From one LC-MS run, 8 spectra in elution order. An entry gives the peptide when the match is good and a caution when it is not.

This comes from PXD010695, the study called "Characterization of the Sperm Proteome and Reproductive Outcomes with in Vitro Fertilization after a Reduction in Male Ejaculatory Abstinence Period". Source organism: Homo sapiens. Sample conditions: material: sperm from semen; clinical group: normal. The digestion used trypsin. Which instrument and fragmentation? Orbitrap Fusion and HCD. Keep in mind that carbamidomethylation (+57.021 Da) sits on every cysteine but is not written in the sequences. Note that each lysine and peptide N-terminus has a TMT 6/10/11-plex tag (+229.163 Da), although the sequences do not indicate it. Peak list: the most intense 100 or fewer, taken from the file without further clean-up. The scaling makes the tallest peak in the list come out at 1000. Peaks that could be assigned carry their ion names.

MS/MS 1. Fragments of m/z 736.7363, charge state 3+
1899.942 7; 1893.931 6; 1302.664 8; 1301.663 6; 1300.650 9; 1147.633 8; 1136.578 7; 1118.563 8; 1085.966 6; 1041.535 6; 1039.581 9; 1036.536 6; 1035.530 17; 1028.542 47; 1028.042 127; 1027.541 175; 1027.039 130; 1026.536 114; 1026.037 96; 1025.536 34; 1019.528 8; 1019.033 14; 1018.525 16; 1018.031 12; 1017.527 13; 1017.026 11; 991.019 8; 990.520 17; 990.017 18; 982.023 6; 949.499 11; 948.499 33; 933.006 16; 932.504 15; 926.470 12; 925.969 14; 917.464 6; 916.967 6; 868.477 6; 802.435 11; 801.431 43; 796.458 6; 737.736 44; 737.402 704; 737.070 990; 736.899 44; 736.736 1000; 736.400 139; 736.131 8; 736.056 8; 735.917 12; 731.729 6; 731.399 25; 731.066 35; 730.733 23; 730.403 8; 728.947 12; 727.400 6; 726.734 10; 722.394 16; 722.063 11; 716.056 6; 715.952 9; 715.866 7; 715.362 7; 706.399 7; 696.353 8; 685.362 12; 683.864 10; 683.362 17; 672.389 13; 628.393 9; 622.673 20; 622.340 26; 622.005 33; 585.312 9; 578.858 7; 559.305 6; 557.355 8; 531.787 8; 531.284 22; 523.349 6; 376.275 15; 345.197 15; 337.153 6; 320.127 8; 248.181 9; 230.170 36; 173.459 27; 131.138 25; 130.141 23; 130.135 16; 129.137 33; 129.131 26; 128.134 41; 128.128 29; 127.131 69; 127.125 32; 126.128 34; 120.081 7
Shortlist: unassigned

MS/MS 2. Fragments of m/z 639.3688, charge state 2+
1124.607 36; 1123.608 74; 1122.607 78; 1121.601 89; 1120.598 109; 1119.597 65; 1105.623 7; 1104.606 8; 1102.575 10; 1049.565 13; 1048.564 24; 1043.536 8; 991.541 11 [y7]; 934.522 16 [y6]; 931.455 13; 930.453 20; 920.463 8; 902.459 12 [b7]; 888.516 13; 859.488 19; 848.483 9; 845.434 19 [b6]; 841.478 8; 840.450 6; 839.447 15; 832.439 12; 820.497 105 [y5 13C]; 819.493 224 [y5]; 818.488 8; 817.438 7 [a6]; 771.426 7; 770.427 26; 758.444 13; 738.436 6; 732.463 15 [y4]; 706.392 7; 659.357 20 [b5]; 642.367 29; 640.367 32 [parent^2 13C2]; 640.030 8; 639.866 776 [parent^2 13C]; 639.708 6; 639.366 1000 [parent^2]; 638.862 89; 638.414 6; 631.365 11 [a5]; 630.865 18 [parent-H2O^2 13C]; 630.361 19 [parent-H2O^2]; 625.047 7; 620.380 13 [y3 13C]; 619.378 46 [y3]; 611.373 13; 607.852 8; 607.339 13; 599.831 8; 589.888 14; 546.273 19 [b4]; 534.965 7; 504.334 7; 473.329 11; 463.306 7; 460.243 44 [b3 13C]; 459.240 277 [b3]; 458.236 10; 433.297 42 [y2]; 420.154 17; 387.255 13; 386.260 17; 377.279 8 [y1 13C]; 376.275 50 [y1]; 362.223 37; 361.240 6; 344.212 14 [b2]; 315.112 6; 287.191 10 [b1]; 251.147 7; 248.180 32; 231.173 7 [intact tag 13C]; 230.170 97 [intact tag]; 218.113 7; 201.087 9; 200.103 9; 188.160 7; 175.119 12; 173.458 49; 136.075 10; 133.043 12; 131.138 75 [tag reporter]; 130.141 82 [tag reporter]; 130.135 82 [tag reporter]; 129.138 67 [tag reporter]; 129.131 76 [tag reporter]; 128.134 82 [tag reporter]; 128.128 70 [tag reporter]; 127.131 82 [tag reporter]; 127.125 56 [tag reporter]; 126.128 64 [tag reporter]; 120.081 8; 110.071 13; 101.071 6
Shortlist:
  GGN[Deamidated]SIWGK, probability 99%
Mods: deamidation on N3
Backbone bonds with an ion: 7 of 7

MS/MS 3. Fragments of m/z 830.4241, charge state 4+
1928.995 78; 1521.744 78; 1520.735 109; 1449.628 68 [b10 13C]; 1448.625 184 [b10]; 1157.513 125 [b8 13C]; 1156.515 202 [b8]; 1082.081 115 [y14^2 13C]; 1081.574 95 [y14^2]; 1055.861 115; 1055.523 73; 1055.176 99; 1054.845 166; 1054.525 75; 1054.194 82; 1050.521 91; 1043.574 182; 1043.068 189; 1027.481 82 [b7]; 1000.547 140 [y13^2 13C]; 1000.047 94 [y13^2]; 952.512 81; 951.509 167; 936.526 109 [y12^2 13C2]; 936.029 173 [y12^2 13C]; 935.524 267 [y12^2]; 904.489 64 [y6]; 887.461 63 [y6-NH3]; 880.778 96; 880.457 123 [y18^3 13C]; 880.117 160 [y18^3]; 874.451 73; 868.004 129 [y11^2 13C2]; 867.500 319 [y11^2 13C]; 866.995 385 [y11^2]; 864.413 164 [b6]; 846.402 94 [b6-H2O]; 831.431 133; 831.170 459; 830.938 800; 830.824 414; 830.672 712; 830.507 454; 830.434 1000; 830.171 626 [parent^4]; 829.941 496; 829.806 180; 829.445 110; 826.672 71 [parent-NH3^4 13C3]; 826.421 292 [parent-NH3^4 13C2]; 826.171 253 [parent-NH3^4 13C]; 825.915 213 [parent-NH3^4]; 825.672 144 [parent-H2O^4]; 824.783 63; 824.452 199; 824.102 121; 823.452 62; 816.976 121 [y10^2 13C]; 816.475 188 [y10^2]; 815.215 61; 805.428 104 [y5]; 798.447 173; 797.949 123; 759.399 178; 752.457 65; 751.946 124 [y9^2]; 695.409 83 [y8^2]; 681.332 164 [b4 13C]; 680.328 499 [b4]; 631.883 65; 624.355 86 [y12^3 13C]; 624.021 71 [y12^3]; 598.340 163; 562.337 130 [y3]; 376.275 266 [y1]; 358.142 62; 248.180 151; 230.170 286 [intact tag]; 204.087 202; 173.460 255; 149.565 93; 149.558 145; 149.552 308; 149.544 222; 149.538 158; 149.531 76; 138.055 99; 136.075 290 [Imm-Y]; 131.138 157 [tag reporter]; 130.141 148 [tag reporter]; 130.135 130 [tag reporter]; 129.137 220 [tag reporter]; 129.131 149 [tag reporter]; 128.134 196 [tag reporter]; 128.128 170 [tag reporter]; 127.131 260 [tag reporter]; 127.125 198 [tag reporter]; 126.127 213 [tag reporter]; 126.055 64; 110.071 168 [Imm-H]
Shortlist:
  FMGDPSYEYEHTELQKVNEGEK isolated at M+1, probability 99%
Mods: only the fixed ones
Backbone bonds with an ion: 14 of 21

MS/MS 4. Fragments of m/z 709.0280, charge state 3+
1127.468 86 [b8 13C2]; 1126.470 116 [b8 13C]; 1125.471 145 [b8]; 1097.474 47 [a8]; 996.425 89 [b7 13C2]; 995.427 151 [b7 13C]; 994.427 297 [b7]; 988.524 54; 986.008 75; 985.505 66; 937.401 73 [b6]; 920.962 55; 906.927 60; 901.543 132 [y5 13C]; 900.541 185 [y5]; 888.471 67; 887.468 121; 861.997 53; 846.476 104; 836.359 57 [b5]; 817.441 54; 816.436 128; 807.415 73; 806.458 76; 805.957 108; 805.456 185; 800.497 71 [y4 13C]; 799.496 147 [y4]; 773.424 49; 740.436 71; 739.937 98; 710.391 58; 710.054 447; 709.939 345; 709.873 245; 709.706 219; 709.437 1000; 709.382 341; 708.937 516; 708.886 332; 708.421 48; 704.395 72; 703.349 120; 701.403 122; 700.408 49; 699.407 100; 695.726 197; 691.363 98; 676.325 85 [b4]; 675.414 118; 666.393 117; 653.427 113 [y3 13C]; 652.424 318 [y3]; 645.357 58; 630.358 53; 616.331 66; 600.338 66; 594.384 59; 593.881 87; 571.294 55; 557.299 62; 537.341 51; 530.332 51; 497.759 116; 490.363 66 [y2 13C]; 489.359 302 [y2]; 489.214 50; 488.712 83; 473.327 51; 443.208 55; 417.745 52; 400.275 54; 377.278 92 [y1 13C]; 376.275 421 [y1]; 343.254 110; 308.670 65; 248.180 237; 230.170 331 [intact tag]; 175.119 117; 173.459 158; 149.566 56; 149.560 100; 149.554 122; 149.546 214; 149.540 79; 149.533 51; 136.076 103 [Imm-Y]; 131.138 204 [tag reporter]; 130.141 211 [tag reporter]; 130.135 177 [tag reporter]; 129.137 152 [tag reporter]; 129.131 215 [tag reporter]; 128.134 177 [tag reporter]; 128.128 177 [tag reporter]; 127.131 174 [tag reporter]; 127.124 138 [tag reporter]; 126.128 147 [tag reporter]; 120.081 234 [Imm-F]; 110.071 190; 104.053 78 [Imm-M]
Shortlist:
  QCTGCTGMVTFYIK isolated at M+1, probability 99%
Mods: only the fixed ones
Backbone bonds with an ion: 10 of 13

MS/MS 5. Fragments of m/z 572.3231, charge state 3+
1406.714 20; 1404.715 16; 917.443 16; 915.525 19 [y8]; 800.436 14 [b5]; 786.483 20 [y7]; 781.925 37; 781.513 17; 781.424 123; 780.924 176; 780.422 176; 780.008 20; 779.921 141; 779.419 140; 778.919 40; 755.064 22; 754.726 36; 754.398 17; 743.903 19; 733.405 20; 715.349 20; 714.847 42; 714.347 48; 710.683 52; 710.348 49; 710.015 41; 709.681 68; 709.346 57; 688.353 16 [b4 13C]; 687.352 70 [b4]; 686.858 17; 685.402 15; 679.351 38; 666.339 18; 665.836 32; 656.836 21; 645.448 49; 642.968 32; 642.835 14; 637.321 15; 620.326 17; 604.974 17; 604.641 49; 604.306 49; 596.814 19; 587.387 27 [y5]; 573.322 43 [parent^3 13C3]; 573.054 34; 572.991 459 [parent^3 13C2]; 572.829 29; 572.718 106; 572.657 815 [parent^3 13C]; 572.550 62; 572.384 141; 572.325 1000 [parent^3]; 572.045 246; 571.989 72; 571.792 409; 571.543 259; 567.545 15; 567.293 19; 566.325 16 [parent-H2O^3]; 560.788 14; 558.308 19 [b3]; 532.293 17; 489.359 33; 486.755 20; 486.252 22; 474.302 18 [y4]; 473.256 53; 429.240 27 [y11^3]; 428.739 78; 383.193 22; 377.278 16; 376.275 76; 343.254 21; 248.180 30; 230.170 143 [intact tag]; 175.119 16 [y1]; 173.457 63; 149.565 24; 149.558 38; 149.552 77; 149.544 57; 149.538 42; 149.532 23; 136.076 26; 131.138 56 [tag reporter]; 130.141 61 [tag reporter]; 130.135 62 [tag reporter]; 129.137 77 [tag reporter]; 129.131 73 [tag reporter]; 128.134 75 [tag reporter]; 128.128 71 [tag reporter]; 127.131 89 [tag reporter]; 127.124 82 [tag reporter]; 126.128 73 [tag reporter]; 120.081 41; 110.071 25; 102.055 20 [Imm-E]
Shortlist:
  EAQELEAQLSLVR, probability 80%

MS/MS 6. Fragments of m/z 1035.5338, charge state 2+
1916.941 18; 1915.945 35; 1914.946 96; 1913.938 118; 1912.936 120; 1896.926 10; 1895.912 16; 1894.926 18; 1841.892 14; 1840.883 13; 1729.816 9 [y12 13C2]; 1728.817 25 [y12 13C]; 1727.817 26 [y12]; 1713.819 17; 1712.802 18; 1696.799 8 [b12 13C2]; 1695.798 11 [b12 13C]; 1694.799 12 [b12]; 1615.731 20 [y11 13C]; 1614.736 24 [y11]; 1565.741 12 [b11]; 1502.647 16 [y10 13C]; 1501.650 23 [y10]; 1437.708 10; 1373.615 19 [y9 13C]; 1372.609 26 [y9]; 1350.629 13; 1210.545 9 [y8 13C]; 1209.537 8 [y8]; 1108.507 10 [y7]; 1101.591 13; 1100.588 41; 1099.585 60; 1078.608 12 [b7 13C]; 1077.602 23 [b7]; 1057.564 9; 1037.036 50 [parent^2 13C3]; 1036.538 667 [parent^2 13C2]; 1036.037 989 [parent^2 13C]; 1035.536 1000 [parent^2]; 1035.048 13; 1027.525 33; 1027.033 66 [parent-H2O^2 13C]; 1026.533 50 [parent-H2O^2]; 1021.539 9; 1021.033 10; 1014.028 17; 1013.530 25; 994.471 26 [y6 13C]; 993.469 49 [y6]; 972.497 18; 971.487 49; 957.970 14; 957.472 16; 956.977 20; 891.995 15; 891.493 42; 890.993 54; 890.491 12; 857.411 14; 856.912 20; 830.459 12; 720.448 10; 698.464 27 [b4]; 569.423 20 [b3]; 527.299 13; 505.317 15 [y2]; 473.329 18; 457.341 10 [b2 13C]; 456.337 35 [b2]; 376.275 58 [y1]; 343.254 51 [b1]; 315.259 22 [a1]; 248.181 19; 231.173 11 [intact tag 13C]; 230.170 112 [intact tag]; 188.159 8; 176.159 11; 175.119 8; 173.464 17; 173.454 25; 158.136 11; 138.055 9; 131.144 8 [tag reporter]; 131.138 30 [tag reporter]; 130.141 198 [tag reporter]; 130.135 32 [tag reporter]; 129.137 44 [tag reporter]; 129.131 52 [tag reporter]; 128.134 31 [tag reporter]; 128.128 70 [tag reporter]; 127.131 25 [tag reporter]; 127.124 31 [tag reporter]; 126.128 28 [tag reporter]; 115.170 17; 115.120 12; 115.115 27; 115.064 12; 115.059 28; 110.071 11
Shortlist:
  LLLEYTDSSYEEK + a sodium ion in place of a proton (+21.982 Da) (site open), probability 90%

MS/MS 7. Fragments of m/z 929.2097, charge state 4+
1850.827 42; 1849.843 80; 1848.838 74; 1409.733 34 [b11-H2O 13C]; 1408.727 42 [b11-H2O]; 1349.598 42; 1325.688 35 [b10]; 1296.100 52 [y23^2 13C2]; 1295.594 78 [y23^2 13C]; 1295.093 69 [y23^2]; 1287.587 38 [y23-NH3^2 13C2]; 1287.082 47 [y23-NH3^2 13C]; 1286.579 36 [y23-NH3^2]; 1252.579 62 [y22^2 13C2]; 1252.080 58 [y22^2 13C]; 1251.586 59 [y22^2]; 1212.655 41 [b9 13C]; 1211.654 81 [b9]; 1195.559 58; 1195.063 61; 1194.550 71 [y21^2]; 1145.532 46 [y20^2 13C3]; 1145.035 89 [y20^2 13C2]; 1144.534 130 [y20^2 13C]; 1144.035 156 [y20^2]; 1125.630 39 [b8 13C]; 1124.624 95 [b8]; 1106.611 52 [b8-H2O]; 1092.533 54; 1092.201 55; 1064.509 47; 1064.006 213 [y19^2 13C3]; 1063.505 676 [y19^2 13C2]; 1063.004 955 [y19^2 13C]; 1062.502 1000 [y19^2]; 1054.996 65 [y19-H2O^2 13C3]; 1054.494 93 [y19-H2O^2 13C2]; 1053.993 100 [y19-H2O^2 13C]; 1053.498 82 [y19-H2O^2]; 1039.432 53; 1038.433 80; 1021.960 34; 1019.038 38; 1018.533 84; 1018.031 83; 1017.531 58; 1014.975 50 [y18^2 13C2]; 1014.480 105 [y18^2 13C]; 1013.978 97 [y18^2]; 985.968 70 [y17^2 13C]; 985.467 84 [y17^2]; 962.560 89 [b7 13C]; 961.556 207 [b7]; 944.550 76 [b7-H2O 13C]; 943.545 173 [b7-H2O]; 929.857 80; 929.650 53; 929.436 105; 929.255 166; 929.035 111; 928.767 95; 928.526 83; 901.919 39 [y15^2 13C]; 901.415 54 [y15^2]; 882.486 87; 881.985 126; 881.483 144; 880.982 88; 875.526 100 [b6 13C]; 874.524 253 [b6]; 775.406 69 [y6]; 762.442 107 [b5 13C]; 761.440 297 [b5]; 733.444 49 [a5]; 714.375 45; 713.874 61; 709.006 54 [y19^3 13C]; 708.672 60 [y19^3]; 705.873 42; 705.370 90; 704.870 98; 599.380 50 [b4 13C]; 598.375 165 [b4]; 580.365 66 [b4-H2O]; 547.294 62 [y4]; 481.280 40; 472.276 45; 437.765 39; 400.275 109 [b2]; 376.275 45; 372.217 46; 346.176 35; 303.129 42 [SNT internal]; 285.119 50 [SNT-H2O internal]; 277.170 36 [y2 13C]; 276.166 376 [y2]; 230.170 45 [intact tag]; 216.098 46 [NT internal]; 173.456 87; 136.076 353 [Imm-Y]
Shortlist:
  GLPTYLSYSNTYPGPASLQYFSGEDLDRDTR isolated at M+1, probability 99%
Mods: only the fixed ones
Backbone bonds with an ion: 16 of 30

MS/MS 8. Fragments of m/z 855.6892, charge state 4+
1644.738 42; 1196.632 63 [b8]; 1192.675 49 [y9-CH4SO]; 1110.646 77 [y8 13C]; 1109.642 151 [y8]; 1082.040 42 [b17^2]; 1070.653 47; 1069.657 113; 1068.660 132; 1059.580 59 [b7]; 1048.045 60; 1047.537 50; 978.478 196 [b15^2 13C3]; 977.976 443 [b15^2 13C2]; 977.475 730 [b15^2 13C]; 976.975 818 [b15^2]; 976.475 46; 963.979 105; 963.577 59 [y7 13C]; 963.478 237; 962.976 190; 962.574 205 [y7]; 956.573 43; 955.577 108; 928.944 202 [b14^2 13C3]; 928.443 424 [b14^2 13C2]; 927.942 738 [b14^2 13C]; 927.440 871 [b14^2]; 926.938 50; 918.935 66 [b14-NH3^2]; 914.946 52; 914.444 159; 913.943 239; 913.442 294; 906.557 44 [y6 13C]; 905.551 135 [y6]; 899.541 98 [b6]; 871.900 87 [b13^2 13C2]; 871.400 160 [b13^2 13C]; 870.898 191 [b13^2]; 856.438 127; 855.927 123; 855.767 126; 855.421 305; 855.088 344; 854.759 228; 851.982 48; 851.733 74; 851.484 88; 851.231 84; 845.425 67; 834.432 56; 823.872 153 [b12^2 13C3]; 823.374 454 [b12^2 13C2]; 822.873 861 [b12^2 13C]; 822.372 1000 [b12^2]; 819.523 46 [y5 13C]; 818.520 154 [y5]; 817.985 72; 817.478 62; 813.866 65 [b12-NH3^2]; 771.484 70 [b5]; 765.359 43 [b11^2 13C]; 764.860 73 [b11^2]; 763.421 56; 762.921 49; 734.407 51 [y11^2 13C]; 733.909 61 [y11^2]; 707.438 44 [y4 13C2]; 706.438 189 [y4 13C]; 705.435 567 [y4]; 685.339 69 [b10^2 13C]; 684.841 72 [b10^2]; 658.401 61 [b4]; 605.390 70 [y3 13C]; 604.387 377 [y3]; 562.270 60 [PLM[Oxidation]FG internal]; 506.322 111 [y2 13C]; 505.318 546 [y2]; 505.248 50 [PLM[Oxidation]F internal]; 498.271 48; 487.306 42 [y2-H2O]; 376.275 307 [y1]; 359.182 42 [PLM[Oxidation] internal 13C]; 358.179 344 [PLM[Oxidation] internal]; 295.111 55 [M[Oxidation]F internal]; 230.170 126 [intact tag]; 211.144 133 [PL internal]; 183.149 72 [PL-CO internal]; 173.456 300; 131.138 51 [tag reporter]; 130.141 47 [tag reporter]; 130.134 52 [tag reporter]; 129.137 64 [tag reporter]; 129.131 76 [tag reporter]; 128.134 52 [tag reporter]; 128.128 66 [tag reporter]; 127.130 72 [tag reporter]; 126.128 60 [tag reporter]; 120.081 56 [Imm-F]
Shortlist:
  DISILQCHGDCDPLVPLM[Oxidation]FGSLTVEK isolated at M+1, probability 90%
Mods: oxidation on M18
Backbone bonds with an ion: 20 of 25